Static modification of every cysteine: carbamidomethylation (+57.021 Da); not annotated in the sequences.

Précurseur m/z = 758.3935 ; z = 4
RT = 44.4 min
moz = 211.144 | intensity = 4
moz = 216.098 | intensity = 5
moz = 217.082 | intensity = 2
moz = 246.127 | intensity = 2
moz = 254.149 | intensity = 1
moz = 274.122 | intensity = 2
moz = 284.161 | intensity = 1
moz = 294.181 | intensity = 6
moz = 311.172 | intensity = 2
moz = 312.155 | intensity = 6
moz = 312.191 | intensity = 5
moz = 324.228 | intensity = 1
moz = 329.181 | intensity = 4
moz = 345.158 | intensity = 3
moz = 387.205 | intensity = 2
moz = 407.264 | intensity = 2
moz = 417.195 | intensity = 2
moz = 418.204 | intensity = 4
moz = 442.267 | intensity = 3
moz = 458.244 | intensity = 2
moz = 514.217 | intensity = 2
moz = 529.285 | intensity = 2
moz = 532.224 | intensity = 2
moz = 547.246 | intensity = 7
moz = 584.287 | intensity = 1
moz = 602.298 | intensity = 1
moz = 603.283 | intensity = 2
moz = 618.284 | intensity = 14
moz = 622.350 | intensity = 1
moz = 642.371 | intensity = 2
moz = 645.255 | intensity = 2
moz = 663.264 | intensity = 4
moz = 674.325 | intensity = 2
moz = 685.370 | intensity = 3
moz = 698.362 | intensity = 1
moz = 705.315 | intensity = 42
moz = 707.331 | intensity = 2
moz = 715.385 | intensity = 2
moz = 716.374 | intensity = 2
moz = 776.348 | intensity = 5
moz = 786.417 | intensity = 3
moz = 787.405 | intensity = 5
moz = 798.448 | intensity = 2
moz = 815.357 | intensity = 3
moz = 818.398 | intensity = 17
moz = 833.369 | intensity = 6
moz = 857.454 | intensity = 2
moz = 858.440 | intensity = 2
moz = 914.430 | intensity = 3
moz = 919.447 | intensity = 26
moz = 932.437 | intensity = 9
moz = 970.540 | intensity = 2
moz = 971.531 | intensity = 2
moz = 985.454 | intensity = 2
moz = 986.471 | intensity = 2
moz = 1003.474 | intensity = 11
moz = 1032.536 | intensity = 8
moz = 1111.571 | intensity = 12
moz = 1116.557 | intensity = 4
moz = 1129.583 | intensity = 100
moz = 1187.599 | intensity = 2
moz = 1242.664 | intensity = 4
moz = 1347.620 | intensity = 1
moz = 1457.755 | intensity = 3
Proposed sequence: DTLSDMLGVALACLISQIPLTLSAENER, probability 0.50; or DTLSDMLGVALACLISQIPLTISAENER, probability 0.50
Observed mass: 3029.545 Da
Identified fragments, assuming the first:
1129.58 y10
705.32 y6
919.45 y8
818.40 y7
618.28 y5
1111.57 y10-H2O
1003.47 b10
932.44 b9
1032.54 y9
547.25 y4
294.18 int PLT-H2O
312.16 b3-H2O
833.37 b8
776.35 b7
312.19 int PLT
216.10 int SQ
418.20 y3
1242.66 y11
663.26 b6
1116.56 b11
329.18 int ISQ
211.14 int IP
345.16 int LAC
914.43 b9-H2O
1457.76 y13
442.27 int LISQ
815.36 b8-H2O
217.08 b2
532.22 b5
387.21 int CLI
246.13 int CL-CO
458.24 int LACL
274.12 int CL
514.22 b5-H2O
1187.60 b12
311.17 int ISQ-H2O
985.45 b10-H2O
417.20 b4
645.26 b6-H2O
324.23 int IPL
1347.62 b13

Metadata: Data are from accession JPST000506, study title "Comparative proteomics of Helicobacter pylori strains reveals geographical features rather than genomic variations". Sample details: organism: Helicobacter pylori. Proteolysis was carried out with trypsin.